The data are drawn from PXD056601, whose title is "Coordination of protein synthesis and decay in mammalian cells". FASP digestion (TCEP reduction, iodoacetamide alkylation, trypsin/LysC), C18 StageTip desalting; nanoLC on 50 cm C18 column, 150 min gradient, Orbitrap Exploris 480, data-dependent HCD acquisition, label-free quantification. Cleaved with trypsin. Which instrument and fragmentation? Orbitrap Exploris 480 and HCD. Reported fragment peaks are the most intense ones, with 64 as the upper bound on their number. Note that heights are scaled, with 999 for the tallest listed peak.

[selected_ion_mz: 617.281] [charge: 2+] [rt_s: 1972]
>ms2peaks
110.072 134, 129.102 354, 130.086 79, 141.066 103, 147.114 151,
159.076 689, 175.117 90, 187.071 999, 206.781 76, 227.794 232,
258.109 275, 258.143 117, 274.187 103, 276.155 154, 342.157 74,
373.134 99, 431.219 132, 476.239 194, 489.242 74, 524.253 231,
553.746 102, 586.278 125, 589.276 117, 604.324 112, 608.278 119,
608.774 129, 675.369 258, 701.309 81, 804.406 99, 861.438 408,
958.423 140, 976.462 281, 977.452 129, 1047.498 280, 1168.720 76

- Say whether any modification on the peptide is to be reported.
  No reportable modification.

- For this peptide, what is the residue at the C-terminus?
  Lysine, i.e. K.

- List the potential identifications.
  DAADGEAKAEEK - 0.99

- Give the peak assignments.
  y1 147.114 | y2 276.155 | y4 476.239 | y5 604.324 | y6 675.369 | y7 804.406 | y8 861.438 | y8²⁺ 431.219 | y9 976.462 | y10 1047.498 | y10²⁺ 524.253 | b2 187.071 | b3 258.109 | b4 373.134 | b10 958.423 | y1-H2O 129.102 | y1-NH3 130.086 | y2-H2O 258.143 | a2 159.076 | precursor-H2O²⁺ 608.278 | precursor-NH3²⁺ 608.774

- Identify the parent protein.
  Brain acid soluble protein 1 (Basp1, Q91XV3), residues 61 to 72.

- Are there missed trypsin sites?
  The number of missed sites is 1: after K8.